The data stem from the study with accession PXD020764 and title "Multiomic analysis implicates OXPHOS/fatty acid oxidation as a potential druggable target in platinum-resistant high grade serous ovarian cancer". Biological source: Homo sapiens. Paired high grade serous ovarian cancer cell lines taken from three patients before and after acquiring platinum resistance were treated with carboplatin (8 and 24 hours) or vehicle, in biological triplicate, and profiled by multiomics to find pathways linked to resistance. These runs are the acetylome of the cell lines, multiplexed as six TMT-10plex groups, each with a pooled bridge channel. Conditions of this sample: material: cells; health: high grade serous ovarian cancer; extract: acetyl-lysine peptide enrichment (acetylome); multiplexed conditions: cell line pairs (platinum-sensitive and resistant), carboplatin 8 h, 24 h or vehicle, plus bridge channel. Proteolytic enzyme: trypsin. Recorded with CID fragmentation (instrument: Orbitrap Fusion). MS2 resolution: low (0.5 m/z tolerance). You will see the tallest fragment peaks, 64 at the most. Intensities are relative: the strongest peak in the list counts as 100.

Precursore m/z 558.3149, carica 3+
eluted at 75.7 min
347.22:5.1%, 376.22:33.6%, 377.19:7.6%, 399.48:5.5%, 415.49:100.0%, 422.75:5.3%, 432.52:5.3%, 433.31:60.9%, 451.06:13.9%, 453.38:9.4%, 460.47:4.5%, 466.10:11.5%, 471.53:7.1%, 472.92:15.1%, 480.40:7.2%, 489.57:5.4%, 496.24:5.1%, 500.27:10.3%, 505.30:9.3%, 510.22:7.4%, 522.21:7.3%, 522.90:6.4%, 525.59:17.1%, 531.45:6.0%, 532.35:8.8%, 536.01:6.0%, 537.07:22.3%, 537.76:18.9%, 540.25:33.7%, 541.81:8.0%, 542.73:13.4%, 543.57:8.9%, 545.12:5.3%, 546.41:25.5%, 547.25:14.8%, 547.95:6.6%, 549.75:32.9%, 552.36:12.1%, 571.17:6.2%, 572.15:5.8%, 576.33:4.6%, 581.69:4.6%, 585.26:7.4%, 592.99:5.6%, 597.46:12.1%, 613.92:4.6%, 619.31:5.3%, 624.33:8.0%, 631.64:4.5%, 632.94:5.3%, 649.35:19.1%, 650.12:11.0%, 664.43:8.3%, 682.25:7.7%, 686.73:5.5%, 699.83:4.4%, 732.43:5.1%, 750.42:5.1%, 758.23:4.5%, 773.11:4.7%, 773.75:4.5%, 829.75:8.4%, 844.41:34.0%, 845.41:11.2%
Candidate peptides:
#1 (+229.16)-DLAEDAPWK(+42.01)K(+229.16) - 0.98
Modified residues: a TMT 6/10/11-plex tag on the N-terminus, acetylation on K9 and a TMT 6/10/11-plex tag on K10
Monoisotopic mass: 1671.9238 Da
Mass error: -0.5 ppm
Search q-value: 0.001
Observed mass: 1671.923 Da
Order not shown by the fragments: D1-D5
Explained peaks: 415.49 [y4 2+]; 844.41 [b6]; 376.22 [y1]; 546.41 [y2]; 649.35 [b9 2+]; 451.06 [y5 2+]; 552.36 [precursor-H2O 3+]; 845.41 [b6 iso1]; 829.75 [y4]; 377.19 [y1 iso1]; 732.43 [y3]